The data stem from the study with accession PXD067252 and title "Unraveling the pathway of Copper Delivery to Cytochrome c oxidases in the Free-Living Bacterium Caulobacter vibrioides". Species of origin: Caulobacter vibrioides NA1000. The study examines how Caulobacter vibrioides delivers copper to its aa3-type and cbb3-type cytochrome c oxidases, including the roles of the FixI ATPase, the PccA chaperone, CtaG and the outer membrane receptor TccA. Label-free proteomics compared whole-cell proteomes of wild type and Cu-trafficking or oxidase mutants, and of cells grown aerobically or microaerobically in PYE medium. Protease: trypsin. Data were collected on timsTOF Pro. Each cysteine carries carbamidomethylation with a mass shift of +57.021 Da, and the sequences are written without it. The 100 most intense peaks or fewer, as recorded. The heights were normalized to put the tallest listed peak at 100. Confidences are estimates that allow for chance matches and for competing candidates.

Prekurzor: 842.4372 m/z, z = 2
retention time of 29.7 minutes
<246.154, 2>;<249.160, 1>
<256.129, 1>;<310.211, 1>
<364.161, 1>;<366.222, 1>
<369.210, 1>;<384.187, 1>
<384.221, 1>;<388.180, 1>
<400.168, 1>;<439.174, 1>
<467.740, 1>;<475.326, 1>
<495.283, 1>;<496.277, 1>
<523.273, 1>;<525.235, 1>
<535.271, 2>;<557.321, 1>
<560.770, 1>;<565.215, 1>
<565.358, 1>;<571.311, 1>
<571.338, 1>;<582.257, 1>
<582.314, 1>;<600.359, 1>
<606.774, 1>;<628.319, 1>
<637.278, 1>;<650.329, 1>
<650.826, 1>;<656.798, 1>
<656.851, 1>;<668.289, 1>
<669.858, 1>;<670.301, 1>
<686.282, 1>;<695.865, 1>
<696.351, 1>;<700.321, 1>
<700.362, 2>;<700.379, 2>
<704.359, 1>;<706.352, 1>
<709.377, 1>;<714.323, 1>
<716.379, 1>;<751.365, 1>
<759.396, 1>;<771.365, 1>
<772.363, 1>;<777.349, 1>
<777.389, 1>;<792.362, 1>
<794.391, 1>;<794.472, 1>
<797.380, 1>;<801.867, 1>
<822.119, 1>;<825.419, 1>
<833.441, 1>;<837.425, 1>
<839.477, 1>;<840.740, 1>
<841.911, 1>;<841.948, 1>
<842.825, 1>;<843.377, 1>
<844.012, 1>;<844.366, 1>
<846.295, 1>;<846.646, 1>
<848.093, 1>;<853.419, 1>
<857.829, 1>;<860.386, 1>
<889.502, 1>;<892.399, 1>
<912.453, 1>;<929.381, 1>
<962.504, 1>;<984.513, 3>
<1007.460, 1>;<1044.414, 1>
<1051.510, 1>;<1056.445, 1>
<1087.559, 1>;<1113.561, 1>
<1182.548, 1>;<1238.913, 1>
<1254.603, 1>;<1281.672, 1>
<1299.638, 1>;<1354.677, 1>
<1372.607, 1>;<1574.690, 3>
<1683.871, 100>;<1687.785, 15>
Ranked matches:
#1 LYPLERPDEPVEAR: 60%
Matched peaks: precursor at 1683.871; b8 at 984.513; y2 at 246.154; y6 at 700.362; y5 at 571.311; b9 at 1113.561; y12²⁺ at 704.359; precursor-H2O²⁺ at 833.441; y8 at 912.453; a2 at 249.160; y13-NH3²⁺ at 777.389; y12-NH3²⁺ at 695.865; y9-NH3 at 1051.510; y7-H2O at 797.380